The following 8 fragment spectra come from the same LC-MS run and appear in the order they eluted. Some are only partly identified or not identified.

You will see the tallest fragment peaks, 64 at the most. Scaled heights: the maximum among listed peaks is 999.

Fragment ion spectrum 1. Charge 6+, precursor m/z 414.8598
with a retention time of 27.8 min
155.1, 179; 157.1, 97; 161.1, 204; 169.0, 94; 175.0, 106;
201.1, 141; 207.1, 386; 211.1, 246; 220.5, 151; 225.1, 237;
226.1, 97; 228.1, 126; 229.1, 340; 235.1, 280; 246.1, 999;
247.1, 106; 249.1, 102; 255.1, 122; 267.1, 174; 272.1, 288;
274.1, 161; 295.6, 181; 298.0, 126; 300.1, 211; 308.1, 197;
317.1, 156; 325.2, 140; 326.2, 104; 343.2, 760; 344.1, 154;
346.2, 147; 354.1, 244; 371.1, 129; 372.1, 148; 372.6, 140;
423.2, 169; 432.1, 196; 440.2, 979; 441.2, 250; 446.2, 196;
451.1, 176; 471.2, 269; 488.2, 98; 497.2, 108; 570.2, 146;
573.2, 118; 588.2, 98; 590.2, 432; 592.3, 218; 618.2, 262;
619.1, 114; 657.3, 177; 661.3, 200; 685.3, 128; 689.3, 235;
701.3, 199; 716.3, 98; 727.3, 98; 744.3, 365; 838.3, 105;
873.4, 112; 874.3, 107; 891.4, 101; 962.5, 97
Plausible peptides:
#1 C[+57.0215]IC[+57.0215]RPGFAPSHEPHHC[+57.0215]TPARP | 99%
Peak annotations:
155.1, 179 ?; 157.1, 97 ?; 161.1, 204 ?; 169.0, 94 ?; 175.0, 106 ?;
201.1, 141 ?; 207.1, 386 ?; 211.1, 246 ?; 220.5, 151 ?; 225.1, 237 ?;
226.1, 97 ?; 228.1, 126 ?; 229.1, 340 ?; 235.1, 280 ?; 246.1, 999 a2+;
247.1, 106 ?; 249.1, 102 ?; 255.1, 122 y2-NH3+; 267.1, 174 ?; 272.1, 288 y2+;
274.1, 161 b2+; 295.6, 181 b4++; 298.0, 126 ?; 300.1, 211 ?; 308.1, 197 ?;
317.1, 156 ?; 325.2, 140 y3-H2O+; 326.2, 104 ?; 343.2, 760 y3+; 344.1, 154 ?;
346.2, 147 ?; 354.1, 244 ?; 371.1, 129 ?; 372.1, 148 ?; 372.6, 140 b6++;
423.2, 169 y4-NH3+; 432.1, 196 ?; 440.2, 979 y4+; 441.2, 250 y4+ isotope; 446.2, 196 b7++;
451.1, 176 ?; 471.2, 269 ?; 488.2, 98 y8++; 497.2, 108 ?; 570.2, 146 ?;
573.2, 118 ?; 588.2, 98 ?; 590.2, 432 b4+; 592.3, 218 ?; 618.2, 262 ?;
619.1, 114 ?; 657.3, 177 ?; 661.3, 200 ?; 685.3, 128 ?; 689.3, 235 ?;
701.3, 199 y6+; 716.3, 98 a6+; 727.3, 98 b6-NH3+; 744.3, 365 b6+; 838.3, 105 y7+;
873.4, 112 b7-H2O+; 874.3, 107 ?; 891.4, 101 b7+; 962.5, 97 b8+

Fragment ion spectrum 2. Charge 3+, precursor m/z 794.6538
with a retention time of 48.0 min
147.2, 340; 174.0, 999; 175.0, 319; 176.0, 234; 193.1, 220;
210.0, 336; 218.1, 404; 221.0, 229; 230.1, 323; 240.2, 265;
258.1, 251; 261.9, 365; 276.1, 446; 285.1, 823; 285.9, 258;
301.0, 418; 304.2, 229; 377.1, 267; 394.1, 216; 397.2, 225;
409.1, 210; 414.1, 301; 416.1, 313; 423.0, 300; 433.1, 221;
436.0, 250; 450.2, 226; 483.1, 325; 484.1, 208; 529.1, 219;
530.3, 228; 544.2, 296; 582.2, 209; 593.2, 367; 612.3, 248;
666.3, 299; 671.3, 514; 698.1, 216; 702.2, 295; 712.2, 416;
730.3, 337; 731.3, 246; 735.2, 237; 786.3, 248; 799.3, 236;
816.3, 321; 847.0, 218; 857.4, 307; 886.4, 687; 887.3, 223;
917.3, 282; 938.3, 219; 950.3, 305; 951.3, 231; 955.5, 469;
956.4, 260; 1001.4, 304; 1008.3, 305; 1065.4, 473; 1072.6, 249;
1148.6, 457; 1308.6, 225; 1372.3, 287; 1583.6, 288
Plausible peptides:
#1 [+57.0215]-VQEGYTC[+57.0215]DC[+57.0215]FDGYHLDM[+15.9949]AK | 75%
Peak annotations:
147.2, 340 y1+; 174.0, 999 ?; 175.0, 319 ?; 176.0, 234 ?; 193.1, 220 ?;
210.0, 336 ?; 218.1, 404 y2+; 221.0, 229 ?; 230.1, 323 ?; 240.2, 265 ?;
258.1, 251 ?; 261.9, 365 ?; 276.1, 446 ?; 285.1, 823 b2+; 285.9, 258 ?;
301.0, 418 ?; 304.2, 229 ?; 377.1, 267 ?; 394.1, 216 ?; 397.2, 225 b3-NH3+;
409.1, 210 ?; 414.1, 301 b3+; 416.1, 313 ?; 423.0, 300 ?; 433.1, 221 ?;
436.0, 250 ?; 450.2, 226 ?; 483.1, 325 ?; 484.1, 208 ?; 529.1, 219 ?;
530.3, 228 ?; 544.2, 296 ?; 582.2, 209 ?; 593.2, 367 y5+; 612.3, 248 ?;
666.3, 299 ?; 671.3, 514 ?; 698.1, 216 ?; 702.2, 295 ?; 712.2, 416 ?;
730.3, 337 y6+; 731.3, 246 ?; 735.2, 237 b6+ or y12-H2O++; 786.3, 248 ?; 799.3, 236 ?;
816.3, 321 ?; 847.0, 218 ?; 857.4, 307 ?; 886.4, 687 b14-H2O++; 887.3, 223 ?;
917.3, 282 ?; 938.3, 219 ?; 950.3, 305 y8+; 951.3, 231 y8+ isotope; 955.5, 469 ?;
956.4, 260 ?; 1001.4, 304 ?; 1008.3, 305 ?; 1065.4, 473 y9+; 1072.6, 249 ?;
1148.6, 457 ?; 1308.6, 225 ?; 1372.3, 287 ?; 1583.6, 288 ?

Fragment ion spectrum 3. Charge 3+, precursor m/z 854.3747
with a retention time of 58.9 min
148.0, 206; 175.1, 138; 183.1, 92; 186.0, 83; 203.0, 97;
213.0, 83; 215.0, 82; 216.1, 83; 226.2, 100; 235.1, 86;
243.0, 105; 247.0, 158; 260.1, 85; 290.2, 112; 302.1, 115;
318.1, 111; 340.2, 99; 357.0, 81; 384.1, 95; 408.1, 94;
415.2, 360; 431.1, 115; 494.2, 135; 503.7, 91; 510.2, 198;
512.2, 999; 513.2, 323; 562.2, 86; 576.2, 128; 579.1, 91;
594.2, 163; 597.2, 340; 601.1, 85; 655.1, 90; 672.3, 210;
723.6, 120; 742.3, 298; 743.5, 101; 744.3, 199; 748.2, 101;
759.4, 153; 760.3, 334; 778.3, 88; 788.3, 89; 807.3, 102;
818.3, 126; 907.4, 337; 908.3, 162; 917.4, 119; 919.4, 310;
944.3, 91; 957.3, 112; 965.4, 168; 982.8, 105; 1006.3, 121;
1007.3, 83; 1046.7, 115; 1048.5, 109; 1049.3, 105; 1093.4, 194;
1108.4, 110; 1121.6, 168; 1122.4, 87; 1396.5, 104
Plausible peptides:
#1 [+57.0215]-VPAGQSYFVDFGSTEC[+57.0215]SC[+57.0215]PPGGGK | 60%
Peak annotations:
148.0, 206 ?; 175.1, 138 ?; 183.1, 92 ?; 186.0, 83 y2-H2O+; 203.0, 97 ?;
213.0, 83 ?; 215.0, 82 ?; 216.1, 83 ?; 226.2, 100 a2+; 235.1, 86 ?;
243.0, 105 ?; 247.0, 158 ?; 260.1, 85 ?; 290.2, 112 ?; 302.1, 115 ?;
318.1, 111 y4+; 340.2, 99 ?; 357.0, 81 ?; 384.1, 95 ?; 408.1, 94 ?;
415.2, 360 y5+; 431.1, 115 ?; 494.2, 135 y6-H2O+; 503.7, 91 ?; 510.2, 198 b5+;
512.2, 999 y6+; 513.2, 323 y6+ isotope; 562.2, 86 ?; 576.2, 128 ?; 579.1, 91 b6-H2O+;
594.2, 163 ?; 597.2, 340 b6+; 601.1, 85 ?; 655.1, 90 ?; 672.3, 210 y7+;
723.6, 120 ?; 742.3, 298 b7-H2O+ or y8-NH3+; 743.5, 101 ?; 744.3, 199 ?; 748.2, 101 ?;
759.4, 153 y8+; 760.3, 334 b7+; 778.3, 88 y15++; 788.3, 89 ?; 807.3, 102 ?;
818.3, 126 ?; 907.4, 337 b8+; 908.3, 162 b8+ isotope; 917.4, 119 ?; 919.4, 310 y9+;
944.3, 91 ?; 957.3, 112 ?; 965.4, 168 ?; 982.8, 105 y18++; 1006.3, 121 b9+;
1007.3, 83 b9+ isotope; 1046.7, 115 ?; 1048.5, 109 y10+; 1049.3, 105 ?; 1093.4, 194 a10+;
1108.4, 110 ?; 1121.6, 168 b10+; 1122.4, 87 ?; 1396.5, 104 ?

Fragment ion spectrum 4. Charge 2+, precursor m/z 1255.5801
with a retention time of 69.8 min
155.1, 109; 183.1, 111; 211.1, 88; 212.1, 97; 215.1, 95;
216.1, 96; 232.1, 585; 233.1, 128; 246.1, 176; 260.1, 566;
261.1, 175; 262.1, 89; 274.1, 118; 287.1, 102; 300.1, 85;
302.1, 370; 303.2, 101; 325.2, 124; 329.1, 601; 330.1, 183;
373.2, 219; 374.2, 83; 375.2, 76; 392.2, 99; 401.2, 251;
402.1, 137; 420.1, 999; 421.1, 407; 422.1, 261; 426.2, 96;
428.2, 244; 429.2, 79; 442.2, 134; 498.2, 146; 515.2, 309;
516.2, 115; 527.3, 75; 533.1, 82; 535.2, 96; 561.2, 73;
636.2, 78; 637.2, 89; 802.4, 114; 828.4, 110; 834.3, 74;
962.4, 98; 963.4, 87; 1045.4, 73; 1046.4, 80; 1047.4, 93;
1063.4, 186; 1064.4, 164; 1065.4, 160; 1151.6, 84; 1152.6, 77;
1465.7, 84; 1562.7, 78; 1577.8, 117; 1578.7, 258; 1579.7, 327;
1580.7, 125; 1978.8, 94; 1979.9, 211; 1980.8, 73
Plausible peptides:
#1 C[+57.0215]VC[+57.0215]LPGFVPSDKPNYC[+57.0215]TPLNTA | 80%
Peak annotations:
155.1, 109 ?; 183.1, 111 ?; 211.1, 88 ?; 212.1, 97 ?; 215.1, 95 ?;
216.1, 96 ?; 232.1, 585 a2+; 233.1, 128 ?; 246.1, 176 ?; 260.1, 566 b2+;
261.1, 175 ?; 262.1, 89 ?; 274.1, 118 ?; 287.1, 102 y3-H2O+; 300.1, 85 ?;
302.1, 370 ?; 303.2, 101 ?; 325.2, 124 ?; 329.1, 601 ?; 330.1, 183 ?;
373.2, 219 ?; 374.2, 83 ?; 375.2, 76 ?; 392.2, 99 a3+; 401.2, 251 y4-NH3+;
402.1, 137 ?; 420.1, 999 b3+; 421.1, 407 ?; 422.1, 261 ?; 426.2, 96 ?;
428.2, 244 ?; 429.2, 79 ?; 442.2, 134 ?; 498.2, 146 y5-NH3+; 515.2, 309 y5+;
516.2, 115 y5+ isotope; 527.3, 75 ?; 533.1, 82 b4+; 535.2, 96 ?; 561.2, 73 ?;
636.2, 78 ?; 637.2, 89 ?; 802.4, 114 ?; 828.4, 110 ?; 834.3, 74 b7+;
962.4, 98 ?; 963.4, 87 ?; 1045.4, 73 ?; 1046.4, 80 y19++; 1047.4, 93 ?;
1063.4, 186 ?; 1064.4, 164 ?; 1065.4, 160 ?; 1151.6, 84 ?; 1152.6, 77 ?;
1465.7, 84 ?; 1562.7, 78 ?; 1577.8, 117 y14+; 1578.7, 258 ?; 1579.7, 327 ?;
1580.7, 125 ?; 1978.8, 94 b17-NH3+; 1979.9, 211 ?; 1980.8, 73 ?

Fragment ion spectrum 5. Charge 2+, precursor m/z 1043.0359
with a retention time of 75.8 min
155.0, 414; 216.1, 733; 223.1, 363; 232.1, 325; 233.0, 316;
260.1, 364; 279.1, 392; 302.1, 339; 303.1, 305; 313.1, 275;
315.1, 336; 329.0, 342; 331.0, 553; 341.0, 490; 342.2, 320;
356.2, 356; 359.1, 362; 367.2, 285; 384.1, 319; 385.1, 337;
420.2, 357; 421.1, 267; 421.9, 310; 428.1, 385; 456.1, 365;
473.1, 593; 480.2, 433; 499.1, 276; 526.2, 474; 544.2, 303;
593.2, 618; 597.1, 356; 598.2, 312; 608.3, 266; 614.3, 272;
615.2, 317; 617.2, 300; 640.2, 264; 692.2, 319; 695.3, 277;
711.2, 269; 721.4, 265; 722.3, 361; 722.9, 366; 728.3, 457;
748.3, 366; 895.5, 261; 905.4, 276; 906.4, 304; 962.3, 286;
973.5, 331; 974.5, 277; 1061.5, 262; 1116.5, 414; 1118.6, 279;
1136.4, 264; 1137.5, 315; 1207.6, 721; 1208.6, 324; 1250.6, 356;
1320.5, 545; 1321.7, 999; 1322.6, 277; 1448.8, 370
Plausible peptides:
#1 NTDAAAALLASHAIQGTLSYP | 99%
Peak annotations:
155.0, 414 ?; 216.1, 733 b2+; 223.1, 363 ?; 232.1, 325 ?; 233.0, 316 ?;
260.1, 364 ?; 279.1, 392 y2+; 302.1, 339 ?; 303.1, 305 ?; 313.1, 275 b3-H2O+;
315.1, 336 ?; 329.0, 342 ?; 331.0, 553 b3+; 341.0, 490 ?; 342.2, 320 ?;
356.2, 356 ?; 359.1, 362 ?; 367.2, 285 ?; 384.1, 319 b4-H2O+; 385.1, 337 b4-NH3+;
420.2, 357 ?; 421.1, 267 ?; 421.9, 310 ?; 428.1, 385 ?; 456.1, 365 b5-NH3+;
473.1, 593 b5+; 480.2, 433 ?; 499.1, 276 ?; 526.2, 474 b6-H2O+; 544.2, 303 b6+;
593.2, 618 ?; 597.1, 356 ?; 598.2, 312 ?; 608.3, 266 ?; 614.3, 272 y12-H2O++ or y12-NH3++;
615.2, 317 b7+; 617.2, 300 ?; 640.2, 264 ?; 692.2, 319 ?; 695.3, 277 ?;
711.2, 269 b8-NH3+; 721.4, 265 ?; 722.3, 361 ?; 722.9, 366 ?; 728.3, 457 b8+;
748.3, 366 ?; 895.5, 261 ?; 905.4, 276 ?; 906.4, 304 ?; 962.3, 286 ?;
973.5, 331 ?; 974.5, 277 ?; 1061.5, 262 ?; 1116.5, 414 ?; 1118.6, 279 b12-H2O+;
1136.4, 264 b12+; 1137.5, 315 ?; 1207.6, 721 b13+; 1208.6, 324 b13+ isotope; 1250.6, 356 ?;
1320.5, 545 b14+; 1321.7, 999 ?; 1322.6, 277 ?; 1448.8, 370 b15+

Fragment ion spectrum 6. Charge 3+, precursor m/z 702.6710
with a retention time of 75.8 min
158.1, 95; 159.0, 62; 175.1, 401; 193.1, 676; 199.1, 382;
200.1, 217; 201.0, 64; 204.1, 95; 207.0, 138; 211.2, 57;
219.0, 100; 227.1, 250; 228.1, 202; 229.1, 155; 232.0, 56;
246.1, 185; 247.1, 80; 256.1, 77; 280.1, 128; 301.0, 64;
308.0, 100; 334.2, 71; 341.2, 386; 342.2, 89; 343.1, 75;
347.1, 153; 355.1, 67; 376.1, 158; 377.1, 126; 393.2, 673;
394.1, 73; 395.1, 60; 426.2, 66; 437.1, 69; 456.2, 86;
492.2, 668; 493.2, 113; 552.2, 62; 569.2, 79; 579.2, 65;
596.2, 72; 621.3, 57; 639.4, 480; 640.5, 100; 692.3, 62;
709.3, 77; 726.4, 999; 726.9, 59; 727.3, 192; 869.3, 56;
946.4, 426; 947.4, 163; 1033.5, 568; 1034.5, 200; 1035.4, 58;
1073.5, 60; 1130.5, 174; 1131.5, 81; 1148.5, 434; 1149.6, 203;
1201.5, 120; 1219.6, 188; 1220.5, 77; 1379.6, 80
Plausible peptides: no peptide assigned

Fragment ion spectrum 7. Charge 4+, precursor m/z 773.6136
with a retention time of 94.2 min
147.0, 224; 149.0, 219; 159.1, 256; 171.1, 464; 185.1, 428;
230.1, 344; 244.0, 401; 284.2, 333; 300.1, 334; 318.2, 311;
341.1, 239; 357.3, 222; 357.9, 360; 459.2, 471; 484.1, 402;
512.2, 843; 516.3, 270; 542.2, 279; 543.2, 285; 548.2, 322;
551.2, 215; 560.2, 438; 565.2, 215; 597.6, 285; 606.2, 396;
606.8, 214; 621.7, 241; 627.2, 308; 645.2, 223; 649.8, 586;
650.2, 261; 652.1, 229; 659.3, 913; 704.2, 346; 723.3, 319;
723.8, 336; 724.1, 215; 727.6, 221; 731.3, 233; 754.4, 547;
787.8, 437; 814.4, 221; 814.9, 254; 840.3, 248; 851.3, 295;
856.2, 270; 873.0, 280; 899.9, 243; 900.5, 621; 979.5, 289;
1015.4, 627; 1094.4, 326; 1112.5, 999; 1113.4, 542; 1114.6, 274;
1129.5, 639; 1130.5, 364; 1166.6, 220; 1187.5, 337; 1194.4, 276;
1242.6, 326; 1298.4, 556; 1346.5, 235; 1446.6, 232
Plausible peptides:
#1 DPEGLFLQDNIVAEFSVDENGH[+57.0215]MSATAK | 10%
#2 DPEGLFLQDNIVAEFSVDENGHM[+57.0215]SATAK | 10%
#3 DPEGLFLQDNIVAE[+57.0215]FSVDENGHMSATAK | 10%
Localization is not certain.
Peak annotations (first sequence):
147.0, 224 y1+; 149.0, 219 ?; 159.1, 256 ?; 171.1, 464 ?; 185.1, 428 a2+;
230.1, 344 ?; 244.0, 401 ?; 284.2, 333 ?; 300.1, 334 ?; 318.2, 311 ?;
341.1, 239 ?; 357.3, 222 ?; 357.9, 360 ?; 459.2, 471 ?; 484.1, 402 ?;
512.2, 843 b5+; 516.3, 270 ?; 542.2, 279 ?; 543.2, 285 ?; 548.2, 322 ?;
551.2, 215 ?; 560.2, 438 ?; 565.2, 215 b10++; 597.6, 285 ?; 606.2, 396 ?;
606.8, 214 ?; 621.7, 241 ?; 627.2, 308 ?; 645.2, 223 ?; 649.8, 586 ?;
650.2, 261 ?; 652.1, 229 ?; 659.3, 913 b6+; 704.2, 346 ?; 723.3, 319 ?;
723.8, 336 ?; 724.1, 215 ?; 727.6, 221 ?; 731.3, 233 y20+++; 754.4, 547 b7-H2O+;
787.8, 437 ?; 814.4, 221 ?; 814.9, 254 ?; 840.3, 248 y15++; 851.3, 295 ?;
856.2, 270 ?; 873.0, 280 ?; 899.9, 243 ?; 900.5, 621 b8+; 979.5, 289 ?;
1015.4, 627 b9+; 1094.4, 326 ?; 1112.5, 999 b10-NH3+; 1113.4, 542 b10-NH3+ isotope; 1114.6, 274 ?;
1129.5, 639 b10+; 1130.5, 364 b10+ isotope; 1166.6, 220 ?; 1187.5, 337 ?; 1194.4, 276 ?;
1242.6, 326 b11+ or b22++; 1298.4, 556 ?; 1346.5, 235 ?; 1446.6, 232 ?

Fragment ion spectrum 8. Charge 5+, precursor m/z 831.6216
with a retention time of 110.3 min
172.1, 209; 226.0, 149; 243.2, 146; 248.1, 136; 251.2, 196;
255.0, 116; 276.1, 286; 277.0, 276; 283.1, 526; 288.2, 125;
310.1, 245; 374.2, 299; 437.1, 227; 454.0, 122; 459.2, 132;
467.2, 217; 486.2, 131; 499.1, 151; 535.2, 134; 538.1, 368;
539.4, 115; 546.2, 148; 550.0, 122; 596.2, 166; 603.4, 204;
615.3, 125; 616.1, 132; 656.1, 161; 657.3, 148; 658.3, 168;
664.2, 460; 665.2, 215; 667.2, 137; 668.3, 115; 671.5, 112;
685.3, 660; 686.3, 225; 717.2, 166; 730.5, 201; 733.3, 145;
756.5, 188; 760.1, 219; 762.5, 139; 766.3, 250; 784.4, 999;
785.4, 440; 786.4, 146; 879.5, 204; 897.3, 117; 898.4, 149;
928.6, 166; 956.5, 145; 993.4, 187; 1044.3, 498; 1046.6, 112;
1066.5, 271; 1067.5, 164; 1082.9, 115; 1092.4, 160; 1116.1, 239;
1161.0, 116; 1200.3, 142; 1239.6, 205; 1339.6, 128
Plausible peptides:
#1 LHTDAFVPGQPFELQFLVLENEYQVFVNSKPIC[+57.0215]QF | 90%
Peak annotations:
172.1, 209 ?; 226.0, 149 ?; 243.2, 146 ?; 248.1, 136 ?; 251.2, 196 b2+;
255.0, 116 ?; 276.1, 286 y2-H2O+; 277.0, 276 ?; 283.1, 526 ?; 288.2, 125 ?;
310.1, 245 ?; 374.2, 299 ?; 437.1, 227 ?; 454.0, 122 y3+; 459.2, 132 ?;
467.2, 217 b4+; 486.2, 131 ?; 499.1, 151 ?; 535.2, 134 ?; 538.1, 368 b5+;
539.4, 115 ?; 546.2, 148 ?; 550.0, 122 ?; 596.2, 166 ?; 603.4, 204 ?;
615.3, 125 ?; 616.1, 132 ?; 656.1, 161 ?; 657.3, 148 ?; 658.3, 168 ?;
664.2, 460 y5+; 665.2, 215 y5+ isotope; 667.2, 137 b6-H2O+; 668.3, 115 ?; 671.5, 112 ?;
685.3, 660 b6+; 686.3, 225 b6+ isotope; 717.2, 166 ?; 730.5, 201 ?; 733.3, 145 ?;
756.5, 188 ?; 760.1, 219 ?; 762.5, 139 ?; 766.3, 250 b7-H2O+; 784.4, 999 b7+;
785.4, 440 b7+ isotope; 786.4, 146 ?; 879.5, 204 y7+; 897.3, 117 ?; 898.4, 149 ?;
928.6, 166 ?; 956.5, 145 ?; 993.4, 187 y8+; 1044.3, 498 ?; 1046.6, 112 ?;
1066.5, 271 b10+; 1067.5, 164 b10+ isotope; 1082.9, 115 ?; 1092.4, 160 y9+; 1116.1, 239 ?;
1161.0, 116 ?; 1200.3, 142 ?; 1239.6, 205 y10+; 1339.6, 128 ?

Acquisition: Protease: trypsin. The method of fragmentation was HCD. MS2 resolution: low (0.5 m/z tolerance).